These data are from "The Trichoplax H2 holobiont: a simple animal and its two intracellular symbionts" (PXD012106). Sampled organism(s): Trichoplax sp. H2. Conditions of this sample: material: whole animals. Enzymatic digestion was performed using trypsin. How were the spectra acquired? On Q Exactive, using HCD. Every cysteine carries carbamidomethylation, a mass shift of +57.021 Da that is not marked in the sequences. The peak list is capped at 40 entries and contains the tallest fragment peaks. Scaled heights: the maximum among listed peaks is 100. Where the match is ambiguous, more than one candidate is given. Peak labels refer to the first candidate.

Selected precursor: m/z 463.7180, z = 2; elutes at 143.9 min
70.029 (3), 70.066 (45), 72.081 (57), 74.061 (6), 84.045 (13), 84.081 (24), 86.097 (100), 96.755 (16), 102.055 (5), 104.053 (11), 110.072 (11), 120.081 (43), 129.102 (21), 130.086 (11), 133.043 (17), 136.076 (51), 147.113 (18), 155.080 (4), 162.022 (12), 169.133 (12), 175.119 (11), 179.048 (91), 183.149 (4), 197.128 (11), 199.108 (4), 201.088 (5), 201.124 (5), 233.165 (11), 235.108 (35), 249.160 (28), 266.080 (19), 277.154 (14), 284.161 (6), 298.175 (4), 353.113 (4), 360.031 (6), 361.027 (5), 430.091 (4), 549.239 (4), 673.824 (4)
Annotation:
179.048	y(1) +C
266.080	y(2) +S
353.113	y(3) +S
549.239	y(5) +PV
277.154	b(2) +YL
249.160	a(2)
169.133	internal PV-CO
197.128	internal PV
199.108	internal TP
284.161	internal PVS
298.175	internal TPV
70.066	immonium P
72.081	immonium V
74.061	immonium T
86.097	immonium L/I
133.043	immonium C(cam)
136.076	immonium Y
Interpretation: YLTPVSSC
Estimated confidence: very high
Molecular formula: C40H63N9O14S; Bonds covered: 5 of 7; From protein: PLAT domain-containing protein (TRIADDRAFT_64060, B3S1S4); Residues: 468-475; Neutral mass: 925.421 Da; Residues whose order the peaks leave open: Y1-L2, P4-V5